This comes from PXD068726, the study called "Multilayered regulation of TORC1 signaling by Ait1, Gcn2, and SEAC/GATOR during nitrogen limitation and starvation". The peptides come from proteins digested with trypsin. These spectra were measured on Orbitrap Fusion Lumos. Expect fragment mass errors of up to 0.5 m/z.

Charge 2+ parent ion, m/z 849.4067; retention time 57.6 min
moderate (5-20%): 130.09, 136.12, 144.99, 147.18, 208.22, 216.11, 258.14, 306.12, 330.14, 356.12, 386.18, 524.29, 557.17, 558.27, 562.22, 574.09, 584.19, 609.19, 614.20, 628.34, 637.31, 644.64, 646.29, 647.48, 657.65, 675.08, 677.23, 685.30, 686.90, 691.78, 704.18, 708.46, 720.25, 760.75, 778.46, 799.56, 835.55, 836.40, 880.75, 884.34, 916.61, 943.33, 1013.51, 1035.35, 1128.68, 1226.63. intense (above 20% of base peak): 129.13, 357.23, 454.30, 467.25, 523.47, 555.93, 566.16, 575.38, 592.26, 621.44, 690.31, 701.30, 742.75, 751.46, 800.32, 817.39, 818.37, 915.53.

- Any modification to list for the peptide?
  Yes, the peptide is modified: phosphorylation on S9 and phosphorylation on S11.

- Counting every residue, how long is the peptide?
  Number of residues: 14.

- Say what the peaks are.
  [(147.18, "y(1) +K"), (621.44, "y(5)"), (1013.51, "y(8) +PKS[+79.9663]"), (614.20, "b(5)"), (685.30, "b(6) +A"), (129.13, "y(1)-H2O"), (690.31, "y(6)-H3PO4"), (818.37, "y(7)-H3PO4"), (915.53, "y(8)-H3PO4"), (467.25, "b(4)-H2O"), (357.23, "b(3) or y(3)"), (800.32, "parent-H3PO4++"), (916.61, "y(8)-H3PO4 13C")]

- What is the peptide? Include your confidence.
  EVKQEAPKS[+79.9663]PS[+79.9663]PLK (0.99)

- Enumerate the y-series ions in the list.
  y1, y5 and y8.

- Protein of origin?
  Coronin-like protein (CRN1, Q06440), residues 446 to 459.